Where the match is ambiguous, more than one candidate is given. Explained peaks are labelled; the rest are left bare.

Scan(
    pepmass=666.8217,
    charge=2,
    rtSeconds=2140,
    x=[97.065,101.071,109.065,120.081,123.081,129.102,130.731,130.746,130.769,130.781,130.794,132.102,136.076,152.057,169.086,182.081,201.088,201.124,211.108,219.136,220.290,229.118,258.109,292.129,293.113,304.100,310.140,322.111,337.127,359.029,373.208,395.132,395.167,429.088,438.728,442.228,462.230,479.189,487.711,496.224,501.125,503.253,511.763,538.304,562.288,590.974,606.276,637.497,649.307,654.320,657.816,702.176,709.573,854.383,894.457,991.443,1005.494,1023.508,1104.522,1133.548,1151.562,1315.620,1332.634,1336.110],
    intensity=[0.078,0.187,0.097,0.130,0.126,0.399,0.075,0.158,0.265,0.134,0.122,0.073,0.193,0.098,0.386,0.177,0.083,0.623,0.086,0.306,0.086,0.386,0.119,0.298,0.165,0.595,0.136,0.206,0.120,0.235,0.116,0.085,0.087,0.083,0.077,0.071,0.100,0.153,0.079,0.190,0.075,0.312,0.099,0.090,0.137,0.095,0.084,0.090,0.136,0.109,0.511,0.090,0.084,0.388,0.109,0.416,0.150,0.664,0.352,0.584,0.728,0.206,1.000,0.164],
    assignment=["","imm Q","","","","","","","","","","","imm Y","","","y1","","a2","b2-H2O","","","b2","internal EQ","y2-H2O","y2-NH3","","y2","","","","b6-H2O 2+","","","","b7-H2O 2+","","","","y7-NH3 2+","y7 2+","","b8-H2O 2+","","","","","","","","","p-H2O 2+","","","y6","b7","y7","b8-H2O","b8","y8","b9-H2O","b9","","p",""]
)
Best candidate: EVLHRQMEQY
Conf.: 99%
Molecular formula: C57H89N17O18S
Theoretical neutral mass: 1331.6292 Da
Error: -0.3 ppm
Cleavages seen: 6 of 9
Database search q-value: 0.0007
Source protein: Pleckstrin homology domain-containing family A member 7 (PLEKHA7, Q6IQ23)
Species: Homo sapiens
Order taken from the database: E1-V2, R5-M7

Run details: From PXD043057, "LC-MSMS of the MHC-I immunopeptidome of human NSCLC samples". Sample species: Homo sapiens. Recorded for this sample: material: lung tumor tissue; clinical group: non-small cell lung carcinoma; extract: MHC class I immunoprecipitation (W6/32), eluted peptides. No protease was added before measurement. Instrument: orbitrap.